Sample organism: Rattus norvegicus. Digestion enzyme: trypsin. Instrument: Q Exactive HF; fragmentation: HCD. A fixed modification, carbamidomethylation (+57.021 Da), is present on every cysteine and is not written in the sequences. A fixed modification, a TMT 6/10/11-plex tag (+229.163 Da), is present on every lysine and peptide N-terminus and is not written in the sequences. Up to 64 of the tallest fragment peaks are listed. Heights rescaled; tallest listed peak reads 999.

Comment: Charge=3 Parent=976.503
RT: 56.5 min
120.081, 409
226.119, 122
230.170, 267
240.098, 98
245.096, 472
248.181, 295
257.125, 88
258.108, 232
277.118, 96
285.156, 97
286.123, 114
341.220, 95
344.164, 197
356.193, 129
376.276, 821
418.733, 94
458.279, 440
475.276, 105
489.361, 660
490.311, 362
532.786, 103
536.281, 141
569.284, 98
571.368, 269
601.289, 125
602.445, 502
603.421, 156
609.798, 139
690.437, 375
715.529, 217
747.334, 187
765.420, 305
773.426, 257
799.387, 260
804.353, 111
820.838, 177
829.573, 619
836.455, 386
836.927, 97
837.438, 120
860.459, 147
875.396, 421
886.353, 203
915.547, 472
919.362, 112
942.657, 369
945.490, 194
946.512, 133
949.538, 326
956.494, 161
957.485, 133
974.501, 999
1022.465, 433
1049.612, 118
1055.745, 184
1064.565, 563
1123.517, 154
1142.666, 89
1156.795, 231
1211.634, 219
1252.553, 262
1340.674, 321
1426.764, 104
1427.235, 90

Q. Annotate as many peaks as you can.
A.
376.276  y_1 +K
489.361  y_2 +L
602.445  y_3 +L
715.529  y_4 +L
829.573  y_5 +N
942.657  y_6 +I
1055.745  y_7 +L
1156.795  y_8 +T
747.334  b_5
804.353  b_6 +G
875.396  b_7 +A
1022.465  b_8 +F
1123.517  b_9 +T
1252.553  b_10 +E
475.276  a_3
341.220  int LIN
120.081  imm(F)
230.170  cleaved tag

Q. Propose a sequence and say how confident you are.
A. GESEDGAFTECNNMTLINLLLK (secure)